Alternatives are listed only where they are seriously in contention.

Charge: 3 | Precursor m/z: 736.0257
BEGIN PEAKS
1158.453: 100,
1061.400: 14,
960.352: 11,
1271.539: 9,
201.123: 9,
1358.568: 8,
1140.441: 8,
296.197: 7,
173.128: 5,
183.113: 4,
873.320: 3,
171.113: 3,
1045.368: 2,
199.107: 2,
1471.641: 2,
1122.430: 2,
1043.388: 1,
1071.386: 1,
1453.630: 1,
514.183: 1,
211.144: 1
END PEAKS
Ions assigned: no ion series assigned
Sequence: not identified
Precursor neutral mass: 2205.055 Da

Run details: Sample species: Homo sapiens. Recorded for this sample: strain: HEK293T; material: cell lysate pulldown; extract: neutravidin affinity pulldown. Digestion: trypsin. Acquisition was done on Orbitrap Exploris 480. The peak lists were processed by MaxQuant, which moves fragments of known charge to their 1+ m/z.